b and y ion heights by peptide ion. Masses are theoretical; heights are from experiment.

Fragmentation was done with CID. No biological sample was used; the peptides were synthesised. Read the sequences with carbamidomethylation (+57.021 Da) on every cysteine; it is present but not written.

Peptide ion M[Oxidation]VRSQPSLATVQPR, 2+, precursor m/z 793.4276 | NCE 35
247.111=0.018 = b2,
272.172=0.074 = y2,
392.737=0.014 = y7^2,
400.230=0.056 = y3,
403.212=0.066 = b3,
436.253=0.008 = y8^2,
458.239=0.038 = b8^2,
484.780=0.010 = y9^2,
490.244=0.063 = b4,
499.299=0.052 = y4,
544.282=0.044 = b10^2,
592.325=0.083 = y11^2,
600.346=0.106 = y5,
618.303=0.118 = b5,
670.376=0.078 = y12^2,
671.383=0.179 = y6,
706.372=0.019 = b13^2,
715.356=0.014 = b6,
719.910=0.094 = y13^2,
784.468=0.614 = y7,
802.388=0.033 = b7,
871.500=0.049 = y8,
915.472=0.053 = b8,
968.552=1.000 = y9,
986.509=0.098 = b9,
1087.556=0.053 = b10,
1096.611=0.167 = y10,
1183.643=0.374 = y11,
1186.625=0.156 = b11,
1314.683=0.273 = b12,
1411.736=0.031 = b13,
1438.812=0.006 = y13

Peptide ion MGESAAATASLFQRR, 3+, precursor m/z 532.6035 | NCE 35
166.114=0.001 = y2^2,
175.119=0.009 = y1,
189.069=0.044 = b2,
230.143=0.005 = y3^2,
303.677=0.006 = y4^2,
318.112=0.053 = b3,
331.220=0.002 = y2,
360.219=0.006 = y5^2,
405.144=0.025 = b4,
439.254=0.012 = y7^2,
459.279=0.007 = y3,
476.181=0.046 = b5,
489.778=0.119 = y8^2,
525.296=0.091 = y9^2,
547.218=0.012 = b6,
560.815=0.180 = y10^2,
596.333=0.141 = y11^2,
606.347=0.001 = y4,
618.255=0.009 = b7,
639.849=0.353 = y12^2,
704.371=0.334 = y13^2,
711.346=0.008 = b14^2,
719.303=0.004 = b8,
719.431=0.004 = y5,
732.881=1.000 = y14^2,
790.340=0.003 = b9,
806.463=0.001 = y6,
877.372=0.002 = b10,
877.500=0.002 = y7,
978.548=0.002 = y8,
1049.585=0.001 = y9

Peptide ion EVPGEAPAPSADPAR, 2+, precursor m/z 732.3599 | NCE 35
229.118=0.002 = b2,
326.171=0.001 = b3,
343.209=0.026 = y3,
357.182=0.001 = y7^2,
383.193=0.001 = b4,
441.227=0.001 = y9^2,
458.236=0.008 = y4,
476.746=0.007 = y10^2,
512.235=0.008 = b5,
529.273=0.002 = y5,
541.267=0.001 = y11^2,
583.272=0.043 = b6,
616.305=0.001 = y6,
618.304=1.000 = y13^2,
680.325=0.001 = b7,
713.358=0.050 = y7,
751.362=0.010 = b8,
784.395=0.003 = y8,
848.415=0.001 = b9,
881.448=0.176 = y9,
935.447=0.001 = b10,
952.485=0.054 = y10,
1006.484=0.004 = b11,
1081.527=0.002 = y11,
1121.511=0.011 = b12,
1138.549=0.007 = y12,
1218.564=0.001 = b13,
1235.601=0.018 = y13,
1289.601=0.002 = b14

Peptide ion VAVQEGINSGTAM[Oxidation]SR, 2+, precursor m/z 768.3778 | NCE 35
262.151=0.067 = y2,
270.181=0.037 = b3,
363.166=0.007 = y7^2,
398.240=0.078 = b4,
409.186=0.122 = y3,
420.187=0.002 = y8^2,
480.223=0.231 = y4,
505.240=0.002 = y10^2,
527.282=0.231 = b5,
569.761=0.060 = y11^2,
581.271=0.205 = y5,
584.304=0.087 = b6,
633.791=0.523 = y12^2,
638.293=0.429 = y6,
683.325=0.617 = y13^2,
697.388=0.401 = b7,
718.844=0.042 = y14^2,
725.325=0.458 = y7,
811.431=0.174 = b8,
839.368=1.000 = y8,
898.463=0.167 = b9,
952.452=0.177 = y9,
955.484=0.043 = b10,
1009.473=0.856 = y10,
1056.532=0.094 = b11,
1127.569=0.077 = b12,
1138.516=0.466 = y11,
1266.574=0.130 = y12,
1274.604=0.113 = b13,
1361.637=0.032 = b14,
1365.643=0.009 = y13,
1436.680=0.005 = y14

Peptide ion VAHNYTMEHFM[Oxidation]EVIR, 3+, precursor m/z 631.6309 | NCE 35
194.139=0.002 = y3^2,
288.203=0.036 = y2,
293.143=0.004 = b5^2,
308.172=0.134 = b3,
332.178=0.061 = y5^2,
387.271=0.072 = y3,
405.713=0.057 = y6^2,
409.187=0.011 = b7^2,
422.215=0.068 = b4,
474.242=0.160 = y7^2,
516.314=0.183 = y4,
538.763=0.092 = y8^2,
542.237=0.177 = b9^2,
585.278=0.110 = b5,
604.284=0.258 = y9^2,
654.807=0.191 = y10^2,
663.349=0.122 = y5,
686.326=0.031 = b6,
689.289=0.042 = b11^2,
736.339=0.342 = y11^2,
753.811=0.075 = b12^2,
793.361=1.000 = y12^2,
803.345=0.072 = b13^2,
810.418=0.181 = y6,
817.366=0.025 = b7,
859.887=0.047 = b14^2,
861.890=0.344 = y13^2,
946.409=0.101 = b8,
947.477=0.120 = y7,
1076.519=0.021 = y8,
1083.468=0.009 = b9,
1207.560=0.011 = y9,
1230.536=0.001 = b10,
1308.608=0.007 = y10,
1471.671=0.001 = y11

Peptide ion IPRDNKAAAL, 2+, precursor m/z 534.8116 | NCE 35
203.139=0.052 = y2,
211.144=0.013 = b2,
237.158=0.004 = y5^2,
274.176=0.017 = y3,
294.179=0.003 = y6^2,
345.213=0.019 = y4,
362.709=0.073 = b6^2,
367.245=0.021 = b3,
398.227=0.246 = b7^2,
429.743=0.026 = y8^2,
433.746=0.541 = b8^2,
469.264=1.000 = b9^2,
473.308=0.031 = y5,
478.270=0.588 = y9^2,
482.272=0.147 = b4,
587.351=0.079 = y6,
596.315=0.040 = b5,
702.378=0.028 = y7,
724.410=0.172 = b6,
795.447=0.143 = b7,
858.479=0.015 = y8,
866.484=0.062 = b8,
937.521=0.040 = b9,
955.532=0.009 = y9

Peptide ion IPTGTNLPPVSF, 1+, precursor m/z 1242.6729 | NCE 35
369.213=0.003 = b4,
449.239=0.018 = y4,
470.261=0.011 = b5,
546.292=1.000 = y5,
584.304=0.125 = b6,
659.376=0.056 = y6,
697.388=0.262 = b7,
773.419=0.014 = y7,
794.441=0.046 = b8,
874.467=0.006 = y8,
891.493=0.007 = b9,
931.488=0.027 = y9,
990.562=0.278 = b10,
1032.536=0.035 = y10,
1077.594=0.292 = b11,
1129.589=0.052 = y11

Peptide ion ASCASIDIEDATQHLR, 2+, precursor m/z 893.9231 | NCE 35
288.203=0.050 = y2,
319.107=0.038 = b3,
390.144=0.047 = b4,
425.262=0.177 = y3,
477.176=0.048 = b5,
485.241=0.012 = y8^2,
553.320=0.184 = y4,
590.260=0.053 = b6,
599.297=0.045 = y10^2,
654.368=0.263 = y5,
699.355=0.129 = y12^2,
705.287=0.139 = b7,
725.405=0.596 = y6,
734.873=0.122 = y13^2,
750.325=0.018 = b14^2,
806.867=0.089 = b15^2,
814.888=0.320 = y14^2,
818.371=0.123 = b8,
840.432=0.428 = y7,
858.404=0.096 = y15^2,
947.414=0.046 = b9,
969.475=0.711 = y8,
1062.441=0.126 = b10,
1082.559=0.521 = y9,
1133.478=0.048 = b11,
1197.586=1.000 = y10,
1234.526=0.021 = b12,
1310.670=0.243 = y11,
1362.584=0.057 = b13,
1397.702=0.204 = y12,
1468.739=0.066 = y13,
1499.643=0.117 = b14,
1612.727=0.117 = b15